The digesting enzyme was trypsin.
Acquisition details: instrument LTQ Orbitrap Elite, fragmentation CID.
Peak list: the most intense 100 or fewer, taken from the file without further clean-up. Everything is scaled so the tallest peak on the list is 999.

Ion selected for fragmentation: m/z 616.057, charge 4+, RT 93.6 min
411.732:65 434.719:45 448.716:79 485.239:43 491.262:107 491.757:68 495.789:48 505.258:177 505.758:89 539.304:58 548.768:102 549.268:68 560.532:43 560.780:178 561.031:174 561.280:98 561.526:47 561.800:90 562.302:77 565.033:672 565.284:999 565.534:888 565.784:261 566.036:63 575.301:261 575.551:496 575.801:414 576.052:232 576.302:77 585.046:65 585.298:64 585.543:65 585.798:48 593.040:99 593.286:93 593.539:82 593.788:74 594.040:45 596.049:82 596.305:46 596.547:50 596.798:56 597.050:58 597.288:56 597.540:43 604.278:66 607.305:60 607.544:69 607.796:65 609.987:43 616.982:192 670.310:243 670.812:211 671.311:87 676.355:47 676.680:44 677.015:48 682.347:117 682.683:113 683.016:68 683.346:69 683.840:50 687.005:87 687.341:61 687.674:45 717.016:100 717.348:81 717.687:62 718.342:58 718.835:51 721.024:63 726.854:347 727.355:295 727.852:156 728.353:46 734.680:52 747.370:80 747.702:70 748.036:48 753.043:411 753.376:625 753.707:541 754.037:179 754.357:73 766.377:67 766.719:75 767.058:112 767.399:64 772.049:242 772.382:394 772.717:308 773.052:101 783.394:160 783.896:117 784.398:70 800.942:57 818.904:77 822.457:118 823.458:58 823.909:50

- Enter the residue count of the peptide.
  It contains 21 residues.

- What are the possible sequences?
  FGPDTQHLILNENC[Carbamidomethyl]PSVHNLR (prob. 99%)

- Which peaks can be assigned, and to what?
  565.28 → y19++++ 13C
565.53 → y19++++ 13C2
565.03 → y19++++
753.38 → y19+++ 13C
753.71 → y19+++ 13C2
753.04 → y19+++
772.38 → y20+++ 13C
726.85 → y12++
772.72 → y20+++ 13C2
727.36 → y12++ 13C
565.78 → y19++++ 13C3
670.31 → y11++
772.05 → y20+++
670.81 → y11++ 13C
754.04 → y19+++ 13C3
505.26 → b9++
783.39 → y13++
727.85 → y12++ 13C2
822.46 → y7
682.35 → y17+++
783.90 → y13++ 13C
682.68 → y17+++ 13C
548.77 → y9++
773.05 → y20+++ 13C3
561.80 → b10++
505.76 → b9++ 13C
671.31 → y11++ 13C2
448.72 → b8++
562.30 → b10++ 13C
784.40 → y13++ 13C2
683.35 → y17+++ 13C3
549.27 → y9++ 13C
683.02 → y17+++ 13C2
604.28 → y10-H2O++
411.73 → y7++
539.30 → y4
823.46 → y7 13C
718.34 → y12-NH3++
728.35 → y12++ 13C3